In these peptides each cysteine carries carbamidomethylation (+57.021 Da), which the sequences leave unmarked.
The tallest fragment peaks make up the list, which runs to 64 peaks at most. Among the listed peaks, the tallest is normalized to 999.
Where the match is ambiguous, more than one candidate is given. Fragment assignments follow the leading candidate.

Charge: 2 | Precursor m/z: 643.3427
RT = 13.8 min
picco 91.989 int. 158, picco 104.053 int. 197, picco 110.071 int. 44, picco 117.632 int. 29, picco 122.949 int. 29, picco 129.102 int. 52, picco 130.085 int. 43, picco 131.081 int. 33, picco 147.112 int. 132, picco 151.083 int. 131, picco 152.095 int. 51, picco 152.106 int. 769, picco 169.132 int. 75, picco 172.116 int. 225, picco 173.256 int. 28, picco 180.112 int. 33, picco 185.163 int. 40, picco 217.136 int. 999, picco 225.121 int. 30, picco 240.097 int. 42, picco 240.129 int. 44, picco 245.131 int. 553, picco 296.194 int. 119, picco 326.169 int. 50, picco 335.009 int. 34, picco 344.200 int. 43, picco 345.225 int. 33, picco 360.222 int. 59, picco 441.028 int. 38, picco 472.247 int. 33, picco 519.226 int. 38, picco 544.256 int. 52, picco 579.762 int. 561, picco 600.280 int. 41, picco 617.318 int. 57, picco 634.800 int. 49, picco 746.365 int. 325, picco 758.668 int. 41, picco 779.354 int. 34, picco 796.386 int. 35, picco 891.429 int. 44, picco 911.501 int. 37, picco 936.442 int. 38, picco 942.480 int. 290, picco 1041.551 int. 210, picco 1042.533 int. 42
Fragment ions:
ion	m/z
y1 +K	147.112
y3 +NV	360.222
y5 +QE	617.318
y6 +E	746.365
y7 +K[+68.0262]	942.480
y8 +V	1041.551
b2 +ML	245.131
b3 +V	344.200
y1-H2O	129.102
y1-NH3	130.085
a2	217.136
int VK[+68.0262]	296.194
int K[+68.0262]E	326.169
imm M	104.053
First choice: MLVK[+68.0262]EQENVK - 90%
Elemental formula: C56H96N14O18S
Monoisotopic mass: 1284.6748 Da
Share of listed intensity explained: 52%
Bonds covered: 6 of 9
Precursor neutral mass: 1284.671 Da
Order not fixed by the main ion series: M1-L2, Q6-E7, N8-V9

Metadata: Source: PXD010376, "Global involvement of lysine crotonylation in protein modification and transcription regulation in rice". Sample from Oryza sativa. Cleaved with trypsin. Note that the data were acquired on Q Exactive with HCD fragmentation.